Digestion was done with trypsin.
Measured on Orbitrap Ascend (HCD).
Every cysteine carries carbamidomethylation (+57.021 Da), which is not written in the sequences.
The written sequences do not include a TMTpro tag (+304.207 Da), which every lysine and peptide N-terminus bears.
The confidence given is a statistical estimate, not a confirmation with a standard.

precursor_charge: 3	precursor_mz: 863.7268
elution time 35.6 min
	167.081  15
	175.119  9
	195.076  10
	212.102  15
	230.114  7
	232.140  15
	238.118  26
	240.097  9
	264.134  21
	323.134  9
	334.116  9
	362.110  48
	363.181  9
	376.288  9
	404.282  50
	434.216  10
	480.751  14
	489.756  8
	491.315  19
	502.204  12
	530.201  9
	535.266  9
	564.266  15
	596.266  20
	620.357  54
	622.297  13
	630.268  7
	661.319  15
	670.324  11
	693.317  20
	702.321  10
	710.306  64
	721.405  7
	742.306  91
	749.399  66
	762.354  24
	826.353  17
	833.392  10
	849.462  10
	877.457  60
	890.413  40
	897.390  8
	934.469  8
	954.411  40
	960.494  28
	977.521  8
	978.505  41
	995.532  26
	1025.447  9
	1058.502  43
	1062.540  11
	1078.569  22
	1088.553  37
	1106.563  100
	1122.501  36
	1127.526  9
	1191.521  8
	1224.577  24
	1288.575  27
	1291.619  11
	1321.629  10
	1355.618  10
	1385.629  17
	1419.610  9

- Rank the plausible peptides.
  VSEEQTQPPS[Phospho]PAGAGM[Oxidation]STAMGR, 0.99

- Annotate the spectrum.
  1106.563 = b7, 742.306 = y15(2+), 749.399 = b4, 710.306 = y15-CH4SO(2+), 877.457 = b5, 620.357 = b3, 404.282 = b1, 362.110 = internal-PPS[Phospho], 1058.502 = y12-CH4SO, 978.505 = b6, 890.413 = y10-CH4SO, 954.411 = y10, 1088.553 = b7-H2O, 1122.501 = y12, 960.494 = b6-H2O, 1288.575 = y14-H3PO4, 762.354 = y8-CH4SO, 1078.569 = a7, 693.317 = y15-H3PO4(2+), 596.266 = y13-H3PO4(2+), 491.315 = b2, 826.353 = y8, 1385.629 = y15-H3PO4, 232.140 = y2, 212.102 = internal-QT-H2O, 622.297 = y6, 849.462 = a5, 833.392 = y9-CH4SO, 434.216 = y4, 376.288 = a1, 1025.447 = y11, 1419.610 = y15-CH4SO, 535.266 = y5, 175.119 = y1, 530.201 = internal-PPS[Phospho]PA, 363.181 = y3, 1191.521 = y13-H3PO4, 897.390 = y9, 721.405 = a4, 230.114 = internal-QT

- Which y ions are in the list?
  y1, y2, y3, y4, y5, y6, y8, y9, y10, y11, y12 and y15.

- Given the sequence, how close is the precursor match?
  The calculated m/z comes out at 863.7264, for an error of +0.5 ppm.

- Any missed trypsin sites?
  Count: 0.

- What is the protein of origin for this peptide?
  Gamma-interferon-inducible protein 16 (IFI16, Q16666), residues 144 to 165.